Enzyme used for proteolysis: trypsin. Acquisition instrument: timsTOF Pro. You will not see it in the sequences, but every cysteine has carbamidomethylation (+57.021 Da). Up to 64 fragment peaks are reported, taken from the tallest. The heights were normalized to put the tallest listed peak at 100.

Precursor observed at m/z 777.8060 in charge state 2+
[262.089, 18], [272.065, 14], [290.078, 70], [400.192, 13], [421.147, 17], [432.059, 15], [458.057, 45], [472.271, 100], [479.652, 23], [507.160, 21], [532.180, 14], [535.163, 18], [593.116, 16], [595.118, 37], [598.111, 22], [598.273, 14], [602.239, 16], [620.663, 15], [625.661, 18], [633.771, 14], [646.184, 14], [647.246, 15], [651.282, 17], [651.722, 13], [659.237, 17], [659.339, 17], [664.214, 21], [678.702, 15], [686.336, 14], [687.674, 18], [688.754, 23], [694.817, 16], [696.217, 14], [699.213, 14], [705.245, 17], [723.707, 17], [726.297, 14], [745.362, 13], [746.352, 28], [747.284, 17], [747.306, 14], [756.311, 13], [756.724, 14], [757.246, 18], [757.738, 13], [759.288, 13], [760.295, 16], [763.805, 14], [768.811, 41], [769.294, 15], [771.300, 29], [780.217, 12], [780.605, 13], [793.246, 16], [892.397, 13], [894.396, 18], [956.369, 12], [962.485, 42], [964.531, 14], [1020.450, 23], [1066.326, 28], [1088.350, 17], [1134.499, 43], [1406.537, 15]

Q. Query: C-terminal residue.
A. Lysine, written K.

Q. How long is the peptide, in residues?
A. 13 residues long.

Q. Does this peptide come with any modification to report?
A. Reportable modification: yes; oxidation on M6.

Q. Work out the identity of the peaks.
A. 472.271 is y4, 745.362 is y7, 892.397 is y8, 1020.450 is y9, 1134.499 is y10, 290.078 is b2, 535.163 is b4, 272.065 is b2-H2O, 646.184 is b5-NH3, 1066.326 is b9-NH3, 507.160 is a4, 768.811 is parent-H2O^2, 769.294 is parent-NH3^2

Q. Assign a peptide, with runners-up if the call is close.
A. CEMNQM[+15.9949]SGEPLDK (confident, 99%)

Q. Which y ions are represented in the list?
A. y4, y7, y8, y9 and y10.

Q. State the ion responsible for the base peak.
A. Ion y4 is the peak at m/z 472.271: the last 4 residues (PLDK), charge 1+.

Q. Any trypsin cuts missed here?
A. It has none.

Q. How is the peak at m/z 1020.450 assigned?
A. m/z 1020.450 represents y9, namely the last 9 residues (QMSGEPLDK), charge 1+.